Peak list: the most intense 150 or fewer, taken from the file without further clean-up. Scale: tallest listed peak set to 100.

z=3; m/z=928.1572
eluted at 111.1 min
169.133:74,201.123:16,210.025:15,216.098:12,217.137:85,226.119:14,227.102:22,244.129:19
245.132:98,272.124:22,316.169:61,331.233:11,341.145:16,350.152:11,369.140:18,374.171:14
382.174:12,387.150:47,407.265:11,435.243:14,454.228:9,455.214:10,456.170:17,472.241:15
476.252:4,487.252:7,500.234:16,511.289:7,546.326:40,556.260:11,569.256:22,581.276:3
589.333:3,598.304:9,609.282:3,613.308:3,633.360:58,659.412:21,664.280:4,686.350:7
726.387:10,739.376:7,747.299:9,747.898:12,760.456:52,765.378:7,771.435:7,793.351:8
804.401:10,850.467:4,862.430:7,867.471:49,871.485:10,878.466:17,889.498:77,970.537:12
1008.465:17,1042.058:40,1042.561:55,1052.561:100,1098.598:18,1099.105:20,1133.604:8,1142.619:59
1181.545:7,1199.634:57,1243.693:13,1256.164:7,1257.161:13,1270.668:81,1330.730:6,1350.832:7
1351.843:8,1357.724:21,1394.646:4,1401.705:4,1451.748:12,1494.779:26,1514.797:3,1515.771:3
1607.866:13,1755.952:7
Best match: N[Deamidated]GVDLSIGSALFLHNTFKPHPEFLK
Confidence in the match: 0.90
Modified residues: deamidation on N1; Formula: C130H196N32O36; Calculated mass: 2781.4490 Da; Mass error: +0.3 ppm; Share of listed intensity explained: 35%; Cleavages seen: 11 of 24; Precursor neutral mass: 2781.450 Da
What each peak is:
y3	407.265
y5	633.360
y7	867.471
y11	1357.724
y12	1494.779
y12++	747.898
y13	1607.866
y18++	1042.058
y19++	1098.598
y22++	1256.164
b3	272.124
b4	387.150
b5	500.234
y12-NH3++	739.376
y20-NH3++	1133.604
b4-H2O	369.140
b6-H2O	569.256
b13-H2O	1270.668
a3	244.129
a5	472.241
internal GSA	216.098
internal PEF	374.171
internal PEFL	487.252
y18++ isotope	1042.561
y19++ isotope	1099.105

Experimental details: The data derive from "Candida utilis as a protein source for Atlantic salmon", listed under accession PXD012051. The specimen is from Salmo salar. The sample: material: blood plasma. Digestion of the proteins employed trypsin. Run on Q Exactive.